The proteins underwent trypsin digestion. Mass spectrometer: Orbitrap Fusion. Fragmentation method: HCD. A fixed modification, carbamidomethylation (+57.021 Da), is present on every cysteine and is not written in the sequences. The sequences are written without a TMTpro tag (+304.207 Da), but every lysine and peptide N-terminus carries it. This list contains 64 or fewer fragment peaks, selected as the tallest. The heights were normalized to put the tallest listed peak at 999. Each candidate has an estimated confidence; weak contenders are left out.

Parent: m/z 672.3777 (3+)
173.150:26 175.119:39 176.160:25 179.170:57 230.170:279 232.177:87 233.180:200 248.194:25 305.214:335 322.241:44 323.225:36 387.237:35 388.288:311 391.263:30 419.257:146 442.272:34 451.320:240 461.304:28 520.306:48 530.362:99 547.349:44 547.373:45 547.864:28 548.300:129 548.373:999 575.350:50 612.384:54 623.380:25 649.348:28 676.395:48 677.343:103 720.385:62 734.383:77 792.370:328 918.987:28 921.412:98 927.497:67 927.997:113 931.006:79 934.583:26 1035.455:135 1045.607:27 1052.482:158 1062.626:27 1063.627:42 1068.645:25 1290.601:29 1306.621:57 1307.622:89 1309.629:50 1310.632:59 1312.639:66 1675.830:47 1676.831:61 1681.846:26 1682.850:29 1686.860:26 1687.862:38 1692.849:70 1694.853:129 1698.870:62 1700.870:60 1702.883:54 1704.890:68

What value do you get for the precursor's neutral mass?
2014.111 Da = 3 × (m/z − 1.00728).

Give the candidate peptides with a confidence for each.
NEEDENKPK
Confidence in the match: confident
Alternatives: none found

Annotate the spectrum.
y1 at 451.320, y2 at 548.373, y4++ at 547.864, y5++ at 612.384, b1 at 419.257, b2 at 548.300, b3 at 677.343, b4 at 792.370, b5 at 921.412, b6 at 1035.455, b7++ at 734.383, y2-H2O at 530.362, a1 at 391.263, a2 at 520.306, a3 at 649.348, internal-NK at 547.349, internal-ENK at 676.395, intact tag at 305.214